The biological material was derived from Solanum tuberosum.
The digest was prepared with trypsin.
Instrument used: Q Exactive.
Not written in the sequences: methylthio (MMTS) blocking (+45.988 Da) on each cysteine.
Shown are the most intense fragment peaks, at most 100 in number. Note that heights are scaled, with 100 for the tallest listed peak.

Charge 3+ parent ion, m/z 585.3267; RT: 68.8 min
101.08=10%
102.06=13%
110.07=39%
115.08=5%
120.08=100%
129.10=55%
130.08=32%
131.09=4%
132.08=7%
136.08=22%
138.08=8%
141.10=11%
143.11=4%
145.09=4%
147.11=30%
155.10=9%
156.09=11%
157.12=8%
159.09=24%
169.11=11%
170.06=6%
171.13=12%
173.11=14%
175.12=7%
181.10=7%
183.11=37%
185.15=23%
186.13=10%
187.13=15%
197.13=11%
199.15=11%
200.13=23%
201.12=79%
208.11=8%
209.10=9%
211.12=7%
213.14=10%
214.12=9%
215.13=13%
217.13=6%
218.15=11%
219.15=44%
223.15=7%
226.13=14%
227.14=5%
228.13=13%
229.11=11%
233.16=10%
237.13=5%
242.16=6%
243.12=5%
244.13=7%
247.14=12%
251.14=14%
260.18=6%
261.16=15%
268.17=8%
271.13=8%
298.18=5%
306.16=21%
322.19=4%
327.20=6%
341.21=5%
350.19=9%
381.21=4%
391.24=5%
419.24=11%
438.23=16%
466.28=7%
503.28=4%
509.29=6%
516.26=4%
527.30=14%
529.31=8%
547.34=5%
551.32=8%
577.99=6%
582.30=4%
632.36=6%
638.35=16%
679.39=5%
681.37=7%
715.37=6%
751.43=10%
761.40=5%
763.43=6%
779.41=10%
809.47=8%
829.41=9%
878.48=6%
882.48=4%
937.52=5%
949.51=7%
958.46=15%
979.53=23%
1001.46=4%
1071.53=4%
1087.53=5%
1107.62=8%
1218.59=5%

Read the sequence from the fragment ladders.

Since the precursor at m/z 585.3267 has charge 3+, its neutral mass is 1752.958 Da.

From the C-terminus, the y series, with water plus one proton (19.018) as its origin:
y1 147.11: +128.09 = K
y2 218.15: +71.04 = A
y3 381.21: +163.06 = Y
y4 438.23: +57.02 = G
y5 551.32: +113.09 = L/I
y6 638.35: +87.03 = S
y7 751.43: +113.08 = L/I
y8 882.48: +131.05 = M
y9 979.53: +97.05 = P
y10 1107.62: +128.09 = K
The gap from the last y ion to the whole peptide (MH+) is 646.35, which corresponds to a stretch that the mass alone does not identify

Reading, N- to C-terminus: (646.35 Da)KPMLSLGYAK (unresolved stretches are given as masses). L = Leu or Ile.

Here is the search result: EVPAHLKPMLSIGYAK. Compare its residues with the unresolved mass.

- EVPAHL: calculated 646.344, observed 646.35
Whole peptide: calculated 1752.960 Da, measured 1752.958.

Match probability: 0.99
Peak assignments:
102.06 a1
110.07 immonium H
129.10 y1-H2O
136.08 immonium Y
147.11 y1
201.12 a2
218.15 y2
268.17 VPA internal
298.18 a3
306.16 PAH internal
322.19 AHL internal
381.21 y3
419.24 PAHL internal
438.23 y4
509.29 y14+++
516.26 b5-H2O
547.34 PAHLK internal
551.32 y5
638.35 y6
679.39 y12++
751.43 y7
763.43 y14++
882.48 y8
979.53 y9
1107.62 y10